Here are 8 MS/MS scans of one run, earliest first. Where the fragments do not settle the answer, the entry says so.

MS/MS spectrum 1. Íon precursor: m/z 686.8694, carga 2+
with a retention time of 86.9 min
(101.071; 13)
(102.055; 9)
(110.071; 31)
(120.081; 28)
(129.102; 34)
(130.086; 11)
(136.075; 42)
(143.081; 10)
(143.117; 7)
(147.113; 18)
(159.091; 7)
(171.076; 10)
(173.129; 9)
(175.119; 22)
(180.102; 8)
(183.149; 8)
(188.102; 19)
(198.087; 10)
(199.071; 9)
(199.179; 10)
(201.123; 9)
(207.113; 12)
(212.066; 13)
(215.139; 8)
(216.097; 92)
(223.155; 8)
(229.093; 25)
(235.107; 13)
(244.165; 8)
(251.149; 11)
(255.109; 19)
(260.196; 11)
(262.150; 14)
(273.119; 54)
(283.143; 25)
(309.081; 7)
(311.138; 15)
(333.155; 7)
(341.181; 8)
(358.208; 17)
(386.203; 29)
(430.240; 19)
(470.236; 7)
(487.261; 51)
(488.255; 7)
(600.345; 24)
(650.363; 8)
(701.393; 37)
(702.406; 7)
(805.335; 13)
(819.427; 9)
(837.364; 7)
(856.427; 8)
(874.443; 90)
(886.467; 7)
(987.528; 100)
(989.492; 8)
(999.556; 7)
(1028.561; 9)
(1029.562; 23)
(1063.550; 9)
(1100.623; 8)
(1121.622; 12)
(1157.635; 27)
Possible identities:
* TNGLSSRQERPK: leaning
Matched peaks:
147.11,y1
244.17,y2
987.53,y8
1100.62,y9
1157.64,y10
216.10,b2
273.12,b3
386.20,b4
129.10,y1-H2O
130.09,y1-NH3
198.09,b2-H2O
199.07,b2-NH3
255.11,b3-H2O
188.10,a2
358.21,a4
101.07,Imm-Q
102.06,Imm-E

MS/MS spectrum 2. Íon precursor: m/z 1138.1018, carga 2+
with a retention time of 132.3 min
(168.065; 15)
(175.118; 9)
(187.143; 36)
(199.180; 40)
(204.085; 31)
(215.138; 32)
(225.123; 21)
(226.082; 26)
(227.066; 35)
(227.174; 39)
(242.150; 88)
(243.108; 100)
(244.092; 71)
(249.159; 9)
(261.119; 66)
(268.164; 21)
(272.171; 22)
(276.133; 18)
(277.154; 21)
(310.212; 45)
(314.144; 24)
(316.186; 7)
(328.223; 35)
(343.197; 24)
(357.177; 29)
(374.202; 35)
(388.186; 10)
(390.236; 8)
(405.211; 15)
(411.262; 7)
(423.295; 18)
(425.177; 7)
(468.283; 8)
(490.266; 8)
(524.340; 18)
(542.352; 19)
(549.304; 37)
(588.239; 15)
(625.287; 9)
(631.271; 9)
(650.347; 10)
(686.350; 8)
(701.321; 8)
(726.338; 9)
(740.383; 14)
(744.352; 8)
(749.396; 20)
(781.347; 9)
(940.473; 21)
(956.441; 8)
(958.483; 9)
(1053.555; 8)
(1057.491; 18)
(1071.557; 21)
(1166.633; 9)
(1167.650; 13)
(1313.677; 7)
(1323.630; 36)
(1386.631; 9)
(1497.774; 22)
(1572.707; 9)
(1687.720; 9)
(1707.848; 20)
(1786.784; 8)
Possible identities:
* IITITGTQDQIQNAQYLLQN: fairly confident
Matched peaks:
261.12,y2
374.20,y3
650.35,y5
227.17,b2
328.22,b3
542.35,b5
1071.56,b10
1497.77,b14
243.11,y2-H2O
244.09,y2-NH3
357.18,y3-NH3
310.21,b3-H2O
423.30,b4-H2O
524.34,b5-H2O
1053.56,b10-H2O
1166.63,b11-H2O
199.18,a2
314.14,QNA internal
316.19,TIT internal
390.24,YLL internal
405.21,QYL internal

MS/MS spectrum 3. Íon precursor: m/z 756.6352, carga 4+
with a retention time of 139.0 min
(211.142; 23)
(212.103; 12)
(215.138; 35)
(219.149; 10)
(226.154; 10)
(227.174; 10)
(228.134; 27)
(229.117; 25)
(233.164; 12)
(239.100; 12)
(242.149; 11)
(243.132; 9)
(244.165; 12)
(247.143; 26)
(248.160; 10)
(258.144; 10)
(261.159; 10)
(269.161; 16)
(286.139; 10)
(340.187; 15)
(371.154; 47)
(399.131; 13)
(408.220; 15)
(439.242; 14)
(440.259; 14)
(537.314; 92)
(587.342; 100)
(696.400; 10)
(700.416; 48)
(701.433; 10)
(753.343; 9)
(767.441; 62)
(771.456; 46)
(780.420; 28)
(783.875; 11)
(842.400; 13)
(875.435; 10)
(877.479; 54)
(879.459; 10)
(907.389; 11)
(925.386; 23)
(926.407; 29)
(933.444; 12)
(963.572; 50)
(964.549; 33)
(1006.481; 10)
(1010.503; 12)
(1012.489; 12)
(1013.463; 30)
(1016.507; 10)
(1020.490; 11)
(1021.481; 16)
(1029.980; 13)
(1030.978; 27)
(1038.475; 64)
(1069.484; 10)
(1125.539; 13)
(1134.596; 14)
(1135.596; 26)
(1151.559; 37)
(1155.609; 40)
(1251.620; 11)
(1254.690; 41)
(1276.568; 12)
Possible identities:
* NADLHSGTELIVDNSMAPASDLALPLETK picked at isotope +1: fairly confident
Matched peaks:
248.16,y2
587.34,y5
700.42,y6
771.46,y7
1254.69,y12
925.39,b9
1038.48,b10
1151.56,b11
783.88,b15(2+)
933.44,b18(2+)
1012.49,b20(2+)
1155.61,y22-H2O(2+)
907.39,b9-H2O
1020.49,b10-H2O
340.19,PLE internal
371.15,PASD internal

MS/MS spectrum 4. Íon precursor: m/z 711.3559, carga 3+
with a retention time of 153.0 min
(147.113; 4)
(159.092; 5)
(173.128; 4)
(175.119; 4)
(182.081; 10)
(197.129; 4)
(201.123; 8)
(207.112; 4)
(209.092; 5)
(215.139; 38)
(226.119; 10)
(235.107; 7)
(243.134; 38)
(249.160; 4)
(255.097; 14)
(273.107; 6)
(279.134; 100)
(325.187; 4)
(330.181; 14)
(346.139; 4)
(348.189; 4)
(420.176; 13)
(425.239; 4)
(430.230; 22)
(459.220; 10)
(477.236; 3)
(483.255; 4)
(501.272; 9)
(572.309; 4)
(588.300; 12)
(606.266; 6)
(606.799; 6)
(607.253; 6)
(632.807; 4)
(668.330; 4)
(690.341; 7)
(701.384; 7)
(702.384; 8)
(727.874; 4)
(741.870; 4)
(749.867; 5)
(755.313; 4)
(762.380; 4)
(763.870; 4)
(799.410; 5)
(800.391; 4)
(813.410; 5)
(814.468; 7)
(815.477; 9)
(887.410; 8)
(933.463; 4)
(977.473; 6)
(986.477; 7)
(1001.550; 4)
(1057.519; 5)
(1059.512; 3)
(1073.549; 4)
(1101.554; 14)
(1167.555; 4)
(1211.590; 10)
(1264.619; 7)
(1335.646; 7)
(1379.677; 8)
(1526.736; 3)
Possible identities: unknown

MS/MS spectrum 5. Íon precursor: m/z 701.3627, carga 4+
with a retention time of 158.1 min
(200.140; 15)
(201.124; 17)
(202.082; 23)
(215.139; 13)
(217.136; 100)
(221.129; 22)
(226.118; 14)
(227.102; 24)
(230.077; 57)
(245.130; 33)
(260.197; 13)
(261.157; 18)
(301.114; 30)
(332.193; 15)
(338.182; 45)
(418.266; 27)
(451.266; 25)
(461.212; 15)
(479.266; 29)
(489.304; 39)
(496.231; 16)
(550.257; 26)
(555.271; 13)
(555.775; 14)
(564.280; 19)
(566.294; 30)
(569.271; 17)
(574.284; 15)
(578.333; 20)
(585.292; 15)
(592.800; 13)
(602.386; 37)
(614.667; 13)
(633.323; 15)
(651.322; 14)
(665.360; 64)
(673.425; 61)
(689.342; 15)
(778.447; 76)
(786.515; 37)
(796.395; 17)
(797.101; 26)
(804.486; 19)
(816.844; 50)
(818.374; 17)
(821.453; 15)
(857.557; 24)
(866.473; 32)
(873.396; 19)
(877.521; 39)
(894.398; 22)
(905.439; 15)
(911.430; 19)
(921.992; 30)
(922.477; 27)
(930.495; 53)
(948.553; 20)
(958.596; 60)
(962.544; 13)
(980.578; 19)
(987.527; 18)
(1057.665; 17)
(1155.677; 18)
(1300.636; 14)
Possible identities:
* NDANPETHAFVTSPEIVTALAIAGTLK with a sodium ion in place of a proton (+21.982 Da); the site is not settled: fairly confident
Matched peaks:
260.20,y2
418.27,y4
489.30,y5
602.39,y6
673.43,y7
786.52,y8
857.56,y9
958.60,y10
1057.67,y11
962.54,y19(2+)
230.08,b2
301.11,b3
816.84,b15(2+)
873.40,b16(2+)
201.12,y4-NH3(2+)
202.08,a2
633.32,PE(na)IVTA internal

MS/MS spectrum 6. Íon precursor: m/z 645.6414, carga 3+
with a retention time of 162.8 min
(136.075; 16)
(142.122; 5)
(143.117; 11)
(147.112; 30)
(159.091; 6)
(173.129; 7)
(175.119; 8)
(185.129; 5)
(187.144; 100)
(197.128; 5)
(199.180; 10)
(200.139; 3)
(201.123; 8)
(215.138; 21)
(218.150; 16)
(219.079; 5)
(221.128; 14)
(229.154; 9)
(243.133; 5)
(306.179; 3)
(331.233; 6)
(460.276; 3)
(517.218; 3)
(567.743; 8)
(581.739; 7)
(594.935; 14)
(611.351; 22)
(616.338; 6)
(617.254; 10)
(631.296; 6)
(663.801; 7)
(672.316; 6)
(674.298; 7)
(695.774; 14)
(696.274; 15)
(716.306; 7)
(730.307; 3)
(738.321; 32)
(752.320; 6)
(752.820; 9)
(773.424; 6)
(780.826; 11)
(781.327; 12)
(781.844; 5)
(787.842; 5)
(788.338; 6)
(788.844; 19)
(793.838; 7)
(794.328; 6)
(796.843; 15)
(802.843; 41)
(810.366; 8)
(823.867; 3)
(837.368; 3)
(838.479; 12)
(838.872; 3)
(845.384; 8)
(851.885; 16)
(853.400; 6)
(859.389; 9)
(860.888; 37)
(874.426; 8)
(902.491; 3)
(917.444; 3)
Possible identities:
* TITFEQFQEALEELAK, carrying a calcium ion in place of two protons (+37.947 Da) at an undetermined site: fairly confident
Matched peaks:
147.11,y1
218.15,y2
331.23,y3
460.28,y4
902.49,y8
810.37,y13(2+)
860.89,y14(2+)
917.44,y15(2+)
215.14,b2
200.14,y2-H2O
201.12,y2-NH3
851.89,y14-H2O(2+)
197.13,b2-H2O
187.14,a2

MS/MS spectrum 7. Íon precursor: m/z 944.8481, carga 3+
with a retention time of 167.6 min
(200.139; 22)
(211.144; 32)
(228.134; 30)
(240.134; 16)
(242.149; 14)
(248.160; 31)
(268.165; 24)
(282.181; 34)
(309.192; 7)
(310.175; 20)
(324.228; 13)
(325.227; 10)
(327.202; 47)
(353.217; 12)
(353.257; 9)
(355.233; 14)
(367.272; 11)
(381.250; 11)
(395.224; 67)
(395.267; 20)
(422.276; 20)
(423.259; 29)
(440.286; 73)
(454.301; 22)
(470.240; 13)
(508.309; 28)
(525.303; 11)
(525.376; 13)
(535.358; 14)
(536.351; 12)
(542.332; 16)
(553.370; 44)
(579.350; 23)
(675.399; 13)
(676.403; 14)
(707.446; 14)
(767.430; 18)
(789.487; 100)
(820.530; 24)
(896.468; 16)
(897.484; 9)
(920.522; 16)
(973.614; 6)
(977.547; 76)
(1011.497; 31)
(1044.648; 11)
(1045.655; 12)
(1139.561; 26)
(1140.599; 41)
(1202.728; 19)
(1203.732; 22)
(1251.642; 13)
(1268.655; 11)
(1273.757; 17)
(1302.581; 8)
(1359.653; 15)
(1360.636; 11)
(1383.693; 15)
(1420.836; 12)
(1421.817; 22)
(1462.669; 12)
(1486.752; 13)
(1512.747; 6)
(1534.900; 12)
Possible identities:
* QVVLIPGLISGLEEDQYGMPLAIFTK picked at isotope +1: confident
Matched peaks:
248.16,y2
395.22,y3
508.31,y4
579.35,y5
789.49,y7
920.52,y8
977.55,y9
1140.60,y10
1268.66,y11
1383.69,y12
1512.75,y13
228.13,b2
327.20,b3
440.29,b4
553.37,b5
707.45,b7
820.53,b8
675.40,y6-NH3
1251.64,y11-NH3
309.19,b3-H2O
310.18,b3-NH3
422.28,b4-H2O
423.26,b4-NH3
535.36,b5-H2O
536.35,b5-NH3
200.14,a2
525.38,a5
211.14,IP internal
268.17,IPG internal
282.18,PLA internal
324.23,LIP internal
381.25,LIPG internal
395.27,PLAI internal
525.30,PGLISG internal
542.33,PLAIF internal
676.40,y6-NH3+i

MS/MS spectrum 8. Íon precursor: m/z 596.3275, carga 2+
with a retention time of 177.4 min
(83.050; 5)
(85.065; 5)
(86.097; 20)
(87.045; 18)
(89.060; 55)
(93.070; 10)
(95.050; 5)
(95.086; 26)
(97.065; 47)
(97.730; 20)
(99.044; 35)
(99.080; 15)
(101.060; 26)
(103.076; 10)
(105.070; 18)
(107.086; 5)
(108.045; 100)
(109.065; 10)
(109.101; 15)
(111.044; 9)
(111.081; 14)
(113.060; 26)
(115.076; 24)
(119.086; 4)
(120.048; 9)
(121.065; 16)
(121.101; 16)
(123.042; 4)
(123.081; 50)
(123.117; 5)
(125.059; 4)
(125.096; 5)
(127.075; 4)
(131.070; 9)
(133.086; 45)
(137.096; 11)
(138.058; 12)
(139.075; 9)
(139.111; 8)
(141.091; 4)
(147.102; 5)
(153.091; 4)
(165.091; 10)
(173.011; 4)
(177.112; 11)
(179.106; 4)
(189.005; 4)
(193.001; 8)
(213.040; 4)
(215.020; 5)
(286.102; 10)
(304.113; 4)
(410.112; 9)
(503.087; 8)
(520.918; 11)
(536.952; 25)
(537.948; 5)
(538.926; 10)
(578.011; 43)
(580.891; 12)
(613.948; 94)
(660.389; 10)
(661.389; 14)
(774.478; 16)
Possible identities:
* ATDELASKLSR picked at isotope +1: doubtful
Matched peaks:
661.39,y6
774.48,y7
86.10,Imm-L/I

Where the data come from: The sample under study is from Mus musculus. Experimental condition: material: whole brain; genotype: microglia-specific Grb2 knockout (Cx3cr1-Cre Grb2 fl/fl); health: hydrocephalus. The peptides result from digestion with trypsin. These are HCD spectra acquired on Q Exactive Plus.